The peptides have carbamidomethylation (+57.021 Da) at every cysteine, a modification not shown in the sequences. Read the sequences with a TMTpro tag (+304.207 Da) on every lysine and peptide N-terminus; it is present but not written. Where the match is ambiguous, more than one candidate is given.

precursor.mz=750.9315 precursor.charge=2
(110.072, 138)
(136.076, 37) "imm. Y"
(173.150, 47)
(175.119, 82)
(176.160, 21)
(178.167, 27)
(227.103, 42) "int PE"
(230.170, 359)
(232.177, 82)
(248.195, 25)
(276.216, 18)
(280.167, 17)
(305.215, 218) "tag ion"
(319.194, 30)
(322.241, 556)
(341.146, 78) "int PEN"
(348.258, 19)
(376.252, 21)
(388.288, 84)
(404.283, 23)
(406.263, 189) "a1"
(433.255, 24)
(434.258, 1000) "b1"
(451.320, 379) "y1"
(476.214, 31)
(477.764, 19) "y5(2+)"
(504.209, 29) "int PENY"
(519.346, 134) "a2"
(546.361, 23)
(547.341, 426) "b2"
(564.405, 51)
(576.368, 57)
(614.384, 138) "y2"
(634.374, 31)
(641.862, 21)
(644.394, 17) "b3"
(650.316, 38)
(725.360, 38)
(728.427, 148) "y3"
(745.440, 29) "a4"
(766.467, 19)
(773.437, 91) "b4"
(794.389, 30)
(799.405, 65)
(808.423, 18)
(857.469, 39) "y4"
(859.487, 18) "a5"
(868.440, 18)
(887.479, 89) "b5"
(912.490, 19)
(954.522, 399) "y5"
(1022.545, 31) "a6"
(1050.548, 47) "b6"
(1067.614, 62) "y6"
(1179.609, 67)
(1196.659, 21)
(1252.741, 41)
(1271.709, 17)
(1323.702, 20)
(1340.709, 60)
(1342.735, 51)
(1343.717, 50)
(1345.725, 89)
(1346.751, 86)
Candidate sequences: {"ELPENYK": "99%"}
Molecular formula: C56[13C]14H111N11[15N]4O20 | Theoretical neutral mass: 1499.8481 Da | Mass error: +0.2 ppm | Intensity explained: 59% | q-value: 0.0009 | Protein match: Nucleoside diphosphate-linked moiety X motif 6 (NUDT6, P53370) | Protein positions: 304-310

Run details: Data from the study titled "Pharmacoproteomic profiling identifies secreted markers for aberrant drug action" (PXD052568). Sample from Homo sapiens. The sample: strain: HepaRG. The protein sample was treated with trypsin for digestion.